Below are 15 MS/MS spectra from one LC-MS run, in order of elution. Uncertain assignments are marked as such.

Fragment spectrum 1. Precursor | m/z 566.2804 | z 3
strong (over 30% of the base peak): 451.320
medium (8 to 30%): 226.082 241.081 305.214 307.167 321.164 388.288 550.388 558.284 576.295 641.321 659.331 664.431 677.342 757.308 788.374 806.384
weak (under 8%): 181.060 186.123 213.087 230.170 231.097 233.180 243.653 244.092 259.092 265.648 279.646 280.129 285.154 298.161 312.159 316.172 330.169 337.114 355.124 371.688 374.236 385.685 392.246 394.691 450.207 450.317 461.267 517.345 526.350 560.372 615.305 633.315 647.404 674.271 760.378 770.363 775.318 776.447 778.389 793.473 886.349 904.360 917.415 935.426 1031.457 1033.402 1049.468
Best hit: (tmtpro)-SS(ph)DTEENVK(tmtpro)
Match confidence: fairly high
Also possible: (tmtpro)-S(ph)SDTEENVK(tmtpro), very low
The doubt is over which residue is modified.
Theoretical neutral mass: 1695.8214 Da; Matched intensity: 59%; Cleavages seen: 7 of 8; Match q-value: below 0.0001; Protein: Myc proto-oncogene protein (MYC, P01106); Location: 362-370; Observed mass: 1695.819 Da
Annotated peaks for the leading candidate: 213.087 internal TE-H2O | 226.082 internal EN-H2O | 231.097 internal TE | 241.081 internal EE-H2O | 244.092 internal EN | 259.092 internal EE | 305.214 tag ion | 392.246 b1+ | 451.320 y1+ | 461.267 b2-H3PO4+ | 550.388 y2+ | 576.295 b3-H3PO4+ | 647.404 y3-NH3+ | 664.431 y3+ | 674.271 b3+ | 677.342 b4-H3PO4+ | 757.308 b4-H2O+ | 775.318 b4+ | 776.447 y4-NH3+ | 793.473 y4+ | 806.384 b5-H3PO4+ | 886.349 b5-H2O+ | 904.360 b5+ | 935.426 b6-H3PO4+ | 1033.402 b6+ | 1049.468 b7-H3PO4+

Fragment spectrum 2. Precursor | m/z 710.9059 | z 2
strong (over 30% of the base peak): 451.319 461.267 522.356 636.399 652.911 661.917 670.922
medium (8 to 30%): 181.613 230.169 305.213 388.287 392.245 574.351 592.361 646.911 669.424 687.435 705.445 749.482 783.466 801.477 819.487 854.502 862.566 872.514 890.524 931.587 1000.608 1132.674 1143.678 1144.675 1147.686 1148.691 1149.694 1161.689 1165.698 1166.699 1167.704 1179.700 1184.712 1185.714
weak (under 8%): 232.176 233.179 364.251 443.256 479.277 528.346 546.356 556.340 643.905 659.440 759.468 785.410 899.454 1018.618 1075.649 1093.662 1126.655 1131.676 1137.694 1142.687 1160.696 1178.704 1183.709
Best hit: (tmtpro)-SS(ph)LLNAK(tmtpro)
Match confidence: low
Also possible: (tmtpro)-SS(ph)ILNAK(tmtpro), low
Mass alone cannot separate the I and L versions.
Observed mass: 1419.797 Da
Annotated peaks for the leading candidate: 305.213 tag ion | 364.251 a1+ | 392.245 b1+ | 451.319 y1+ | 461.267 b2-H3PO4+ | 522.356 y2+ | 574.351 b3-H3PO4+ | 636.399 y3+ | 661.917 precursor-H3PO4++ | 687.435 b4-H3PO4+ | 749.482 y4+ | 785.410 b4+ | 801.477 b5-H3PO4+ | 862.566 y5+ | 872.514 b6-H3PO4+ | 899.454 b5+ | 931.587 y6-H3PO4+

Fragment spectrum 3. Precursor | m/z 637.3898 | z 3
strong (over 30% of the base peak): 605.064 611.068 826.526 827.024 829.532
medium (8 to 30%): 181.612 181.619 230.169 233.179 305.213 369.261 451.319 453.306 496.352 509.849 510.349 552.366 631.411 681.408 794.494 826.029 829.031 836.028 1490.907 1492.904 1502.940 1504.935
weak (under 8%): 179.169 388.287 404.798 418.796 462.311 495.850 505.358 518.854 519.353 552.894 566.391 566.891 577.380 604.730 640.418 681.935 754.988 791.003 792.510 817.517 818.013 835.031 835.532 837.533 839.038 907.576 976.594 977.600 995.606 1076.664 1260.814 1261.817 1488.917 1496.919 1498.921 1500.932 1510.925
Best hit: (tmtpro)-K(tmtpro)VS(ph)IIETK(tmtpro)
Match confidence: high
Also possible: nothing close
Theoretical neutral mass: 1909.1471 Da; Matched intensity: 19%; Cleavages seen: 7 of 7; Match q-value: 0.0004; Protein: Sentrin-specific protease 2 (SENP2, Q9HC62); Location: 342-349; Observed mass: 1909.148 Da
Annotated peaks: 305.213 tag ion | 369.261 b1++ | 418.796 b2++ | 451.319 y1+ | 453.306 b3-H3PO4++ | 509.849 b4-H3PO4++ | 552.366 y2+ | 566.391 b5-H3PO4++ | 566.891 b5-H3PO4++ 13C | 604.730 precursor-H3PO4+++ | 681.408 y3+ | 794.494 y4+ | 907.576 y5+ | 976.594 y6-H3PO4+ | 1260.814 b6-H3PO4+ | 1261.817 b6-H3PO4+ 13C

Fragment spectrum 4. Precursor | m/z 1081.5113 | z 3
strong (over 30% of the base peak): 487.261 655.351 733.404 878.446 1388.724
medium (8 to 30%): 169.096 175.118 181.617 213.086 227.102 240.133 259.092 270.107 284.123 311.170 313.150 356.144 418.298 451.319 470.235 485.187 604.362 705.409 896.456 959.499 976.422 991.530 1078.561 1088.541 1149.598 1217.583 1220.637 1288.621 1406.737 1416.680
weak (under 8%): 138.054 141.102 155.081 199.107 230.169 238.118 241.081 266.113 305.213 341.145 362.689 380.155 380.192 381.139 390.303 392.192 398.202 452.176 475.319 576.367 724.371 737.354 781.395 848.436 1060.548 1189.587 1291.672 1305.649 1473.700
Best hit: (tmtpro)-LGEEPEEEAQGPDAPAAASLPGS(ph)PAPSQR
Match confidence: high
Also possible: nothing close
Theoretical neutral mass: 3241.5101 Da; Matched intensity: 87%; Cleavages seen: 14 of 28; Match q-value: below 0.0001; Protein: Formin-2 (FMN2, Q9NZ56); Location: 378-406; Observed mass: 3241.512 Da
Annotated peaks: 141.102 internal AP-CO | 155.081 internal GP | 169.096 internal AP | 175.118 y1+ | 199.107 internal EP-CO | 213.086 internal PD | 227.102 internal EP | 240.133 internal APA | 241.081 internal EE-H2O | 259.092 internal EE | 270.107 internal GPD | 284.123 internal PDA | 305.213 tag ion | 311.170 internal APAA | 313.150 internal PSQ | 341.145 internal GPDA | 356.144 internal EEP | 362.689 y7-H3PO4++ | 390.303 a1+ | 398.202 internal PAAAS | 418.298 b1+ | 470.235 y4-NH3+ | 475.319 b2+ | 485.187 internal EEPE | 487.261 y4+ | 576.367 a3+ | 604.362 b3+ | 655.351 y6+ | 705.409 a4+ | 724.371 y7-H3PO4+ | 733.404 b4+ | 781.395 y8-H3PO4+ | 878.446 y9-H3PO4+ | 959.499 b6+ | 976.422 y9+ | 991.530 y10-H3PO4+ | 1060.548 a7+ | 1078.561 y11-H3PO4+ | 1088.541 b7+ | 1149.598 y12-H3PO4+ | 1189.587 a8+ | 1217.583 b8+ | 1220.637 y13-H3PO4+ | 1288.621 b9+ | 1291.672 y14-H3PO4+ | 1388.724 y15-H3PO4+ | 1416.680 b10+ | 1473.700 b11+

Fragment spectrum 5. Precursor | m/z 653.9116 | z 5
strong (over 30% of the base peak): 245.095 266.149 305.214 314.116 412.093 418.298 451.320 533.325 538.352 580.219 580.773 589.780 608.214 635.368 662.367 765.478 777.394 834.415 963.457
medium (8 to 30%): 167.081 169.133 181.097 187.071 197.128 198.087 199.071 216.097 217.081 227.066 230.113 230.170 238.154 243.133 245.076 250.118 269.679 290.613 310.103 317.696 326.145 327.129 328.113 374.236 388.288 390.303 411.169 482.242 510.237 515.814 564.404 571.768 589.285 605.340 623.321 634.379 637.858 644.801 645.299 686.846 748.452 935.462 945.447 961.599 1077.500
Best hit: (tmtpro)-IDEDGENTQIEDTEPM(ox)S(ph)PVLNSK(tmtpro)
Match confidence: fairly high
Also possible: nothing close
Theoretical neutral mass: 3264.5242 Da; Matched intensity: 71%; Cleavages seen: 12 of 22; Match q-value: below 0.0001; Protein: TP53-binding protein 1 (TP53BP1, Q12888); Location: 536-558; Observed mass: 3264.522 Da
Annotated peaks: 169.133 internal PV-CO | 187.071 internal GE | 197.128 internal PV | 198.087 internal NT-H2O | 199.071 internal DT-H2O | 216.097 internal NT | 217.081 internal DT | 227.066 internal DE-H2O | 230.113 internal TQ | 243.133 internal IE | 245.076 internal DE | 245.095 internal PM(ox) | 269.679 y2++ | 305.214 tag ion | 317.696 y3-H2O++ | 374.236 y4-H2O++ | 390.303 a1+ | 412.093 internal PM(ox)S(ph) | 418.298 b1+ | 451.320 y1+ | 515.814 y7-H3PO4++ | 533.325 b2+ | 538.352 y2+ | 608.214 internal PM(ox)S(ph)PV | 634.379 a3+ | 635.368 y3-NH3+ | 637.858 y9-H3PO4++ | 662.367 b3+ | 686.846 y9++ | 748.452 y4-NH3+ | 765.478 y4+ | 777.394 b4+ | 834.415 b5+ | 935.462 a6+ | 945.447 b6-H2O+ | 961.599 y6+ | 963.457 b6+ | 1077.500 b7+

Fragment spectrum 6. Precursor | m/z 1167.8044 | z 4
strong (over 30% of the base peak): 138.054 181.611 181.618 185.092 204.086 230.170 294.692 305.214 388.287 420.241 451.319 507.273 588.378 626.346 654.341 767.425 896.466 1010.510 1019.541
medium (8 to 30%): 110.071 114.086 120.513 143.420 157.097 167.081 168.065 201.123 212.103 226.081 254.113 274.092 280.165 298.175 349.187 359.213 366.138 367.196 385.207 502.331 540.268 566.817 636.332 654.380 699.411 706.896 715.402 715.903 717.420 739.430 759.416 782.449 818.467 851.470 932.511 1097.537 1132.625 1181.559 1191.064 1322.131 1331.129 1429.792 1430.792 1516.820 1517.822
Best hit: no reliable match
Observed mass: 4667.188 Da

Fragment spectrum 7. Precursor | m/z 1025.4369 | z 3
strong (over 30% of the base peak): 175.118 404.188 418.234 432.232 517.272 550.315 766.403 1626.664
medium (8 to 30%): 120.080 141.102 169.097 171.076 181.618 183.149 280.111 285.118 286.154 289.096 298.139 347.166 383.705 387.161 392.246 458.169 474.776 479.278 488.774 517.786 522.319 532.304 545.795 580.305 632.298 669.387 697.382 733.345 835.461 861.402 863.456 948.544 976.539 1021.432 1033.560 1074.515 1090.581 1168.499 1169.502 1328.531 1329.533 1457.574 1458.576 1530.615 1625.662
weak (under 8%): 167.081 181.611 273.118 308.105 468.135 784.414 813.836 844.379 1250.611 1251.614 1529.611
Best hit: (tmtpro)-SSAFS(ph)PLGGC(cam)TPAEC(cam)FC(cam)QTDIGGDR
Match confidence: high
Also possible: nothing close
Theoretical neutral mass: 3073.2942 Da; Matched intensity: 68%; Cleavages seen: 17 of 24; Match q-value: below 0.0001; Protein: A-kinase anchor protein 11 (AKAP11, Q9UKA4); Location: 452-476; Observed mass: 3073.289 Da
Annotated peaks: 120.080 imm(F) | 141.102 internal PA-CO | 169.097 internal PA | 175.118 y1+ | 273.118 y2-NH3+ | 280.111 internal C(cam)F-CO | 289.096 internal C(cam)Q | 298.139 internal PAE | 308.105 internal C(cam)F | 347.166 y3+ | 387.161 y4-NH3+ | 392.246 b1+ | 404.188 y4+ | 458.169 internal PAEC(cam) | 468.135 internal C(cam)FC(cam) | 479.278 b2+ | 517.272 y5+ | 522.319 a3+ | 532.304 b3-H2O+ | 550.315 b3+ | 632.298 y6+ | 669.387 a4+ | 697.382 b4+ | 733.345 y7+ | 766.403 b5-H3PO4+ | 844.379 y8-NH3+ | 861.402 y8+ | 863.456 b6-H3PO4+ | 976.539 b7-H3PO4+ | 1021.432 y9+ | 1033.560 b8-H3PO4+ | 1074.515 b7+ | 1090.581 b9-H3PO4+ | 1168.499 y10+ | 1169.502 y10+ 13C | 1250.611 b10-H3PO4+ | 1251.614 b10-H3PO4+ 13C | 1328.531 y11+ | 1329.533 y11+ 13C | 1457.574 y12+ | 1458.576 y12+ 13C | 1625.662 y14+

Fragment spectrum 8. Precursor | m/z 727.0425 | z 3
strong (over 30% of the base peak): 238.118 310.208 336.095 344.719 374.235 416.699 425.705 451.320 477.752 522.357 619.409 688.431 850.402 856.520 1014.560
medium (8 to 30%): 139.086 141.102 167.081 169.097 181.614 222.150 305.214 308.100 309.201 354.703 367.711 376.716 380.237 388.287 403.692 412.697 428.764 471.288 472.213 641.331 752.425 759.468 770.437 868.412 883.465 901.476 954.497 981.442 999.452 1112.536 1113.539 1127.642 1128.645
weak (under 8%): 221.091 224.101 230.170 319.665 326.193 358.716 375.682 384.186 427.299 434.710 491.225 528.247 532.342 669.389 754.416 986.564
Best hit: (tmtpro)-S(ph)PPTTMLLPAS(ph)PAK(tmtpro)
Match confidence: high
Also possible: nothing close
Theoretical neutral mass: 2178.1058 Da; Matched intensity: 63%; Cleavages seen: 8 of 13; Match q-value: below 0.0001; Protein: HMG domain-containing protein 4 (HMGXB4, Q9UGU5); Location: 502-515; Observed mass: 2178.106 Da
Annotated peaks: 141.102 internal PA-CO | 169.097 internal PA | 305.214 tag ion | 310.208 y3++ | 336.095 internal PAS(ph) | 344.719 y4-H3PO4++ | 380.237 y5-H3PO4++ | 428.764 y6-H3PO4++ | 451.320 y1+ | 471.288 b2-H3PO4+ | 472.213 b1+ | 477.752 y6++ | 522.357 y2+ | 528.247 internal PPTTM | 619.409 y3+ | 641.331 internal PPTTML | 669.389 b4-H3PO4+ | 688.431 y4-H3PO4+ | 759.468 y5-H3PO4+ | 770.437 b5-H3PO4+ | 850.402 b5-H2O+ | 856.520 y6-H3PO4+ | 868.412 b5+ | 901.476 b6-H3PO4+ | 954.497 y6+ | 981.442 b6-H2O+ | 999.452 b6+ | 1014.560 b7-H3PO4+ | 1112.536 b7+ | 1113.539 b7+ 13C | 1127.642 b8-H3PO4+

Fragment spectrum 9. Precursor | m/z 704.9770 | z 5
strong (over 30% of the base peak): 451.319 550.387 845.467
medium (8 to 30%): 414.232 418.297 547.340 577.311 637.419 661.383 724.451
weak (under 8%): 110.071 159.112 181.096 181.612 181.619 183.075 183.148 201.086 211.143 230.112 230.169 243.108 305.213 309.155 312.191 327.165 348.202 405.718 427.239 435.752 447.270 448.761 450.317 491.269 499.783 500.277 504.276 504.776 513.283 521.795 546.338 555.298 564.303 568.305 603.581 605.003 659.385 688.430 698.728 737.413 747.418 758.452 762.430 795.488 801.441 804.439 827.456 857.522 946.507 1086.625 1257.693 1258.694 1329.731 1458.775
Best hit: (tmtpro)-LENTT(ph)PTQPLTPLHVVTQNGAEASSVK(tmtpro)
Match confidence: medium
Also possible: (tmtpro)-LENTTPTQPLT(ph)PLHVVTQNGAEASSVK(tmtpro), very low
The doubt is over which residue is modified.
Observed mass: 3519.849 Da
Annotated peaks for the leading candidate: 110.071 imm(H) | 183.075 internal AE-H2O | 183.148 internal PL-CO | 201.086 internal AE | 211.143 internal PL | 230.112 internal TQ | 243.108 internal QN | 305.213 tag ion | 309.155 internal PTQ-H2O | 312.191 internal PLT | 327.165 internal PTQ | 348.202 internal PLH | 418.297 b1+ | 447.270 internal PLHV | 451.319 y1+ | 546.338 internal PLHVV | 547.340 b2+ | 550.387 y2+ | 637.419 y3+ | 659.385 internal PLTPLH | 661.383 b3+ | 724.451 y4+ | 762.430 b4+ | 795.488 y5+ | 845.467 b5-H3PO4+

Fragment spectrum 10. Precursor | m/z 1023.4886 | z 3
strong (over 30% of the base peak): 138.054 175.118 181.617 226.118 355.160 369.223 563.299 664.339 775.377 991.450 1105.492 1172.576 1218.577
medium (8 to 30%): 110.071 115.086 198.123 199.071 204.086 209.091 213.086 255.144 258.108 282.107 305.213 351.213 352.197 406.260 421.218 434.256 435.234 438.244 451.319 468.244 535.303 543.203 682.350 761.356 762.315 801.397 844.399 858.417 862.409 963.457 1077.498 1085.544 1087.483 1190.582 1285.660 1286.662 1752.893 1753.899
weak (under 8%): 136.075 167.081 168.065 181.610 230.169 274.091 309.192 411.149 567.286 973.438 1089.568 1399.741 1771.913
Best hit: (tmtpro)-EEPDSENIPQELLSNLGHPES(ph)PPR
Match confidence: high
Also possible: nothing close
Theoretical neutral mass: 3067.4460 Da; Matched intensity: 78%; Cleavages seen: 10 of 23; Protein: S-phase kinase-associated protein 2 (SKP2, Q13309); Location: 44-67; Observed mass: 3067.444 Da
Annotated peaks: 110.071 imm(H) | 175.118 y1+ | 198.123 internal PQ-CO | 213.086 internal PD | 226.118 internal PQ | 255.144 y2-NH3+ | 258.108 internal QE | 305.213 tag ion | 351.213 y3-H2O+ | 352.197 y3-NH3+ | 355.160 internal PQE | 369.223 y3+ | 406.260 a1+ | 434.256 b1+ | 438.244 y4-H3PO4+ | 468.244 internal IPQE | 535.303 a2+ | 543.203 internal PDSEN | 563.299 b2+ | 567.286 y5-H3PO4+ | 664.339 y6-H3PO4+ | 762.315 y6+ | 775.377 b4+ | 801.397 y7-H3PO4+ | 844.399 b5-H2O+ | 858.417 y8-H3PO4+ | 862.409 b5+ | 963.457 a6+ | 973.438 b6-H2O+ | 991.450 b6+ | 1077.498 a7+ | 1085.544 y10-H3PO4+ | 1087.483 b7-H2O+ | 1105.492 b7+ | 1172.576 y11-H3PO4+ | 1190.582 a8+ | 1218.577 b8+ | 1285.660 y12-H3PO4+ | 1286.662 y12-H3PO4+ 13C | 1752.893 y16-H3PO4+ | 1753.899 y16-H3PO4+ 13C

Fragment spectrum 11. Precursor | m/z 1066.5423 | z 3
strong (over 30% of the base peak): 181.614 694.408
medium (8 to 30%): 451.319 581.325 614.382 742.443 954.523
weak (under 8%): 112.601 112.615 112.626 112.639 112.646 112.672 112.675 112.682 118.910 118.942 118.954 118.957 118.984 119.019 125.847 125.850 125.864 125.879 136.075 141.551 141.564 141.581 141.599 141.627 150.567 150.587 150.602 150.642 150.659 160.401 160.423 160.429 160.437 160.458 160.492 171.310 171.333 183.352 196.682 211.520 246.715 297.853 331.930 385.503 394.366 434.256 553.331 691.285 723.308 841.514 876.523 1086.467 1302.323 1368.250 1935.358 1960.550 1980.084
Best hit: (tmtpro)-EFIPYMANEYNFQYELVQYK(tmtpro)
Match confidence: fairly high
Also possible: nothing close
Theoretical neutral mass: 3196.6077 Da; Matched intensity: 25%; Cleavages seen: 8 of 19; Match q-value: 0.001; Protein: UDP-glucose:glycoprotein glucosyltransferase 1 (UGGT1, Q9NYU2); Location: 1301-1320; Observed mass: 3196.605 Da
Annotated peaks: 136.075 imm(Y) | 434.256 b1+ | 451.319 y1+ | 553.331 a2+ | 581.325 b2+ | 614.382 y2+ | 694.408 b3+ | 742.443 y3+ | 841.514 y4+ | 954.523 b5+

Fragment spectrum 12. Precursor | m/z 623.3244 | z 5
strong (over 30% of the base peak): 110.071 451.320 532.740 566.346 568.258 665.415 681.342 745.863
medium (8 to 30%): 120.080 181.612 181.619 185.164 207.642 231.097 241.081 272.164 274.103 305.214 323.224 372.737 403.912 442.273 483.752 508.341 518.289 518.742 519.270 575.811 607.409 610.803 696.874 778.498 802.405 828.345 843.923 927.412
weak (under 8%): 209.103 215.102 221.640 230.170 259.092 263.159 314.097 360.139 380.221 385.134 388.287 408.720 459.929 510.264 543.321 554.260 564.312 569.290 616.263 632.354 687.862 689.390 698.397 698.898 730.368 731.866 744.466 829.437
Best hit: (tmtpro)-GSS(ph)PDVHALLEITEESDAVLVDK(tmtpro)
Match confidence: medium
Also possible: (tmtpro)-GS(ph)SPDVHALLEITEESDAVLVDK(tmtpro), very low
The doubt is over which residue is modified.
Protein: Caveolae-associated protein 1 (CAVIN1, Q6NZI2); Location: 364-386; Observed mass: 3111.586 Da
Annotated peaks for the leading candidate: 110.071 imm(H) | 209.103 internal HA | 215.102 internal DV | 231.097 internal TE | 241.081 internal EE-H2O | 259.092 internal EE | 274.103 internal SDA | 305.214 tag ion | 360.139 internal TEE | 451.320 y1+ | 483.752 b7-H3PO4++ | 518.289 b3-H3PO4+ | 519.270 b8-H3PO4++ | 532.740 b7++ | 566.346 y2+ | 568.258 b8++ | 575.811 b9-H3PO4++ | 616.263 b3+ | 632.354 b10-H3PO4++ | 665.415 y3+ | 681.342 b10++ | 696.874 b11-H3PO4++ | 730.368 b5-H3PO4+ | 745.863 b11++ | 778.498 y4+ | 802.405 b12++ | 828.345 b5+ | 829.437 b6-H3PO4+ | 843.923 b13-H2O++ | 927.412 b6+

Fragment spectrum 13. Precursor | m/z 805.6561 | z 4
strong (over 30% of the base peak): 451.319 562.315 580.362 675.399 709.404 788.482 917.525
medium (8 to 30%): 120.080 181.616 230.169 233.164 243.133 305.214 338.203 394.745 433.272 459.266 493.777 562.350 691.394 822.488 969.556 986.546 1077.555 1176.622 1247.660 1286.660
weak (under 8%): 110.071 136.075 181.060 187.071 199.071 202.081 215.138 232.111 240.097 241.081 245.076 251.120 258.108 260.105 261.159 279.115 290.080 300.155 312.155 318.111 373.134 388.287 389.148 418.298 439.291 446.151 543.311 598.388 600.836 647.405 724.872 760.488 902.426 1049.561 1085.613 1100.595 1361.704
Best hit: (tmtpro)-QELIEC(cam)VANSDEQLGEMFLEEK(tmtpro)
Match confidence: high
Also possible: nothing close
Theoretical neutral mass: 3218.5972 Da; Matched intensity: 81%; Cleavages seen: 16 of 21; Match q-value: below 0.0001; Protein: Elongation factor G, mitochondrial (GFM1, Q96RP9); Location: 251-272; Observed mass: 3218.595 Da
Annotated peaks: 120.080 imm(F) | 187.071 internal GE | 202.081 internal NS | 215.138 internal EL-CO | 232.111 internal C(cam)V-CO | 233.164 internal FL-CO | 240.097 internal EQ-H2O | 243.133 internal EL | 245.076 internal DE | 251.120 internal MF-CO | 258.108 internal EQ | 260.105 internal C(cam)V | 261.159 internal FL | 279.115 internal MF | 290.080 internal EC(cam) | 300.155 internal LGE | 305.214 tag ion | 318.111 internal GEM | 373.134 internal DEQ | 389.148 internal EC(cam)V | 433.272 b1+ | 446.151 internal NSDE | 451.319 y1+ | 562.315 b2+ | 562.350 y2-H2O+ | 580.362 y2+ | 647.405 a3+ | 675.399 b3+ | 691.394 y3-H2O+ | 709.404 y3+ | 760.488 a4+ | 788.482 b4+ | 822.488 y4+ | 917.525 b5+ | 969.556 y5+ | 1049.561 a6+ | 1077.555 b6+ | 1100.595 y6+ | 1176.622 b7+ | 1247.660 b8+ | 1286.660 y8+ | 1361.704 b9+

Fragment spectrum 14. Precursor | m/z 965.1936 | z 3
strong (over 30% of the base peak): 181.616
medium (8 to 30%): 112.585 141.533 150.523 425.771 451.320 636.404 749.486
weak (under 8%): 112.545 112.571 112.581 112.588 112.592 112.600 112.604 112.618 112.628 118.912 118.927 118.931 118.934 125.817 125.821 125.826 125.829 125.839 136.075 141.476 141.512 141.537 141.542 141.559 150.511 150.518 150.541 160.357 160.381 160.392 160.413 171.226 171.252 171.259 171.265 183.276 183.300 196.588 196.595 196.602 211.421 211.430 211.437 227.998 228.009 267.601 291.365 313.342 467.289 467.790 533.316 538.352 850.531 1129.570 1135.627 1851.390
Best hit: (tmtpro)-FLAITTDC(cam)LQILAYGNQESK(tmtpro)
Match confidence: low
Also possible: (tmtpro)-FLAITTDC(cam)LQLLAYGNQESK(tmtpro), low
Mass alone cannot separate the I and L versions.
Observed mass: 2892.559 Da
Annotated peaks for the leading candidate: 136.075 imm(Y) | 451.320 y1+ | 538.352 y2+ | 636.404 b3+ | 749.486 b4+ | 850.531 b5+ | 1129.570 y7+

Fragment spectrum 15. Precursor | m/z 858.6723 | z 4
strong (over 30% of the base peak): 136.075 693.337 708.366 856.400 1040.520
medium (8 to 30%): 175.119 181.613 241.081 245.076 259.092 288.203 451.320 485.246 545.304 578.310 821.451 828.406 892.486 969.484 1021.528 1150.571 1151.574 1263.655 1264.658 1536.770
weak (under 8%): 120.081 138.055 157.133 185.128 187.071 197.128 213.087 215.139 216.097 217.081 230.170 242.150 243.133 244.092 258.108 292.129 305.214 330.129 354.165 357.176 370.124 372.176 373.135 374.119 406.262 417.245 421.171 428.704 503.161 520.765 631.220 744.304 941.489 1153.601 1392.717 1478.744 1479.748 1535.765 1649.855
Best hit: (tmtpro)-TGDDYIAIGADEEELGSQIEEAIYQEIR
Match confidence: high
Also possible: nothing close
Theoretical neutral mass: 3430.6588 Da; Matched intensity: 86%; Cleavages seen: 19 of 27; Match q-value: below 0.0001; Protein: Transcription elongation factor A protein 1 (TCEA1, P23193); Location: 154-181; Observed mass: 3430.660 Da
Annotated peaks: 136.075 imm(Y) | 157.133 internal IA-CO | 175.119 y1+ | 185.128 internal IA | 187.071 internal AD | 215.139 internal EL-CO | 216.097 internal SQ | 217.081 internal DE-CO | 241.081 internal EE-H2O | 242.150 internal QI | 243.133 internal EL | 244.092 internal GAD | 245.076 internal DE | 258.108 internal QE | 259.092 internal EE | 288.203 y2+ | 292.129 internal YQ | 305.214 tag ion | 330.129 internal EEA | 354.165 internal EEL-H2O | 357.176 internal IGAD | 372.176 internal EEL | 373.135 internal GADE | 374.119 internal DEE | 406.262 b1+ | 417.245 y3+ | 421.171 internal YQE | 503.161 internal DEEE | 545.304 y4+ | 578.310 b3+ | 693.337 b4+ | 708.366 y5+ | 821.451 y6+ | 828.406 a5+ | 856.400 b5+ | 892.486 y7+ | 941.489 a6+ | 969.484 b6+ | 1021.528 y8+ | 1040.520 b7+ | 1150.571 y9+ | 1151.574 y9+ 13C | 1153.601 b8+ | 1263.655 y10+ | 1264.658 y10+ 13C | 1478.744 y12+ | 1479.748 y12+ 13C | 1535.765 y13+

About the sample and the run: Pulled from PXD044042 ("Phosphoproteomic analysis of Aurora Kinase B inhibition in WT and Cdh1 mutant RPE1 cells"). Organism of origin: Homo sapiens. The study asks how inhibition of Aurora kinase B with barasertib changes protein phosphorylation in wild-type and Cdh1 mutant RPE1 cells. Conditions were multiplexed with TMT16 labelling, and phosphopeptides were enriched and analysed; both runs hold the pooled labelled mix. The sample: strain: RPE1; material: cells; tmt mix: wild type and Cdh1 mutant, barasertib and untreated. Proteins were digested with trypsin. Fragmentation was carried out by HCD, with Orbitrap Eclipse as the instrument.